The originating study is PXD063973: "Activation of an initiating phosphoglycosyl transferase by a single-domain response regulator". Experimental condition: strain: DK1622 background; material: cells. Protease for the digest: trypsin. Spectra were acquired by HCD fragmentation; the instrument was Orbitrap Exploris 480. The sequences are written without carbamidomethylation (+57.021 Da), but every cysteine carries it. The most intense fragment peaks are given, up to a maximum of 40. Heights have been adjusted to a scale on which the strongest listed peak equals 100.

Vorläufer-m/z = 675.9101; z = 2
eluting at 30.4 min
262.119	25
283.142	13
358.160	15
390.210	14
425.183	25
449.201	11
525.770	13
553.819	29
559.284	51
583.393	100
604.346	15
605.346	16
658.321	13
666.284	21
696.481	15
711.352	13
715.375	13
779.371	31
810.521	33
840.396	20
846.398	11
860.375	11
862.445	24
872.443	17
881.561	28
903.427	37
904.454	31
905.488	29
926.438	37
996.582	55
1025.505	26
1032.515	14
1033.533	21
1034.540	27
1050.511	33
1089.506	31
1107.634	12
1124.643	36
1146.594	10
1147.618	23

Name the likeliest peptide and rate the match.
LLQDANIPVLVR (very strong, 99%)

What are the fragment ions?
y10-H2O²⁺ at 553.819, y5 at 583.393, y6 at 696.481, y7 at 810.521, y8 at 881.561, y9 at 996.582, y10 at 1124.643

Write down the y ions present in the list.
y5, y6, y7, y8, y9 and y10.

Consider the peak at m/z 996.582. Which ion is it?
You are looking at y9 at m/z 996.582, which corresponds to the last 9 residues (DANIPVLVR), charge 1+.

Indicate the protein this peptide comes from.
Uncharacterized protein (MXAN_5190, Q1D1Y0), residues 67 to 78.